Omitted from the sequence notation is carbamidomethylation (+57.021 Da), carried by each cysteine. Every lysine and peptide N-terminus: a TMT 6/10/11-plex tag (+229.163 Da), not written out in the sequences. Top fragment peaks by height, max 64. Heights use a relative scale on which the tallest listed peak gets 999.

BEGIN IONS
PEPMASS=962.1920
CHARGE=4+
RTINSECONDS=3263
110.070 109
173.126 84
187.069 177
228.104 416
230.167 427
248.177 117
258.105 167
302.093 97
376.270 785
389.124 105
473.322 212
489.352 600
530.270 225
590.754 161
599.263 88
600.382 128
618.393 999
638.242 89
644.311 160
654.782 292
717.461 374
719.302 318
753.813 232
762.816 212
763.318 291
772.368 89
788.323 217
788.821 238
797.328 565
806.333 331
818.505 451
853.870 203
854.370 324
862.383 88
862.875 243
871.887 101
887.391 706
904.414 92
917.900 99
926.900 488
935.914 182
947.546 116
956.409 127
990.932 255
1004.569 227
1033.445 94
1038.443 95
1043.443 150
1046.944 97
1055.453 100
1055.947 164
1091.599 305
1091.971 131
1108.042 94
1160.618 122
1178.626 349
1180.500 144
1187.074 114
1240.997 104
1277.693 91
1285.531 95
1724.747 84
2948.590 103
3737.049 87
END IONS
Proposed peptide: none found
Observed mass: 3844.739 Da

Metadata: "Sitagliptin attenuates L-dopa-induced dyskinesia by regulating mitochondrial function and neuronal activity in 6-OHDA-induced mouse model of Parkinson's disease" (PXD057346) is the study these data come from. The sample comes from Mus musculus. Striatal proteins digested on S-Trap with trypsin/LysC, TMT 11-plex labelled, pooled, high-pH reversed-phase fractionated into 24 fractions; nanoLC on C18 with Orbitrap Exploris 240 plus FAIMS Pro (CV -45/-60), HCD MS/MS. Digestion: trypsin. The peptide ions were fragmented by HCD; the mass spectrometer was Orbitrap Exploris 240.